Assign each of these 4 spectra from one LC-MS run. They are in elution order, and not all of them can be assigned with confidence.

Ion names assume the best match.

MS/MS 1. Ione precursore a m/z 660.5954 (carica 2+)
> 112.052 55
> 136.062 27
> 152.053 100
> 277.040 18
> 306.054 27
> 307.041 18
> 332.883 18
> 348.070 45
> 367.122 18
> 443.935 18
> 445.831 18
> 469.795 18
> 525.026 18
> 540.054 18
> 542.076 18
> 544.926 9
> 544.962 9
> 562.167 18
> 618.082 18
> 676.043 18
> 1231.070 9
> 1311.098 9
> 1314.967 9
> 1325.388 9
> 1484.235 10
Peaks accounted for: no assignments
Peptide call: not identified

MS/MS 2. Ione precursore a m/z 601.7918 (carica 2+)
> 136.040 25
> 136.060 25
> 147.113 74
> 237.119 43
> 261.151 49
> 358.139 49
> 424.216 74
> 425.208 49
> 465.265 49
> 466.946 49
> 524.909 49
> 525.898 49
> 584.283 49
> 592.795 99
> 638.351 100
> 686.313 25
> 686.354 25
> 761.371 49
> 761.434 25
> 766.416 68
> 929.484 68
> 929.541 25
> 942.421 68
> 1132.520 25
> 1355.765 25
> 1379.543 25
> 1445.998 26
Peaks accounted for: 147.113 is y1+, 261.151 is y2+, 424.216 is y3+, 638.351 is y5+, 766.416 is y6+, 929.484 is y7+, 942.421 is b8+, 761.371 is b7-H2O+, 592.795 is precursor-H2O++
Peptide call: DGTYQTIYNK - 99%

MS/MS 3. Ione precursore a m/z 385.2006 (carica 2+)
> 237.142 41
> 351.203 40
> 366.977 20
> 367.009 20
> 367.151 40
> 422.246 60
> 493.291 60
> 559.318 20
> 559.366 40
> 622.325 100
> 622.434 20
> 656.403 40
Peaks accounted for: 351.203 is y3+, 422.246 is y4+, 493.291 is y5+, 622.325 is y6+
Peptide call: FEAAGFK - 95%

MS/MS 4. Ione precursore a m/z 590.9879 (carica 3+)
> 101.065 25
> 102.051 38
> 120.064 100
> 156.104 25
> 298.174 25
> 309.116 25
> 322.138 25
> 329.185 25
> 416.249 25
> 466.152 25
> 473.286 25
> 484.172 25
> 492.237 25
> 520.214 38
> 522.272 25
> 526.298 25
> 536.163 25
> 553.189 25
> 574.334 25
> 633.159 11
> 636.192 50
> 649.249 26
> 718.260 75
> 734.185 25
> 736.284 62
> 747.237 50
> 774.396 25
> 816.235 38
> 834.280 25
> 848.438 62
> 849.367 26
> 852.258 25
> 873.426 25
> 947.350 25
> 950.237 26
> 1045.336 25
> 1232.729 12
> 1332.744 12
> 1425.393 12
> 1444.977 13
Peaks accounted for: no assignments
Peptide call: no confident match

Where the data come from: Phosphopeptide enrichment by HAMMOC (hydroxy acid-modified metal oxide chromatography) followed by LC-MS/MS; some runs analyse a precipitate fraction. Digest: trypsin.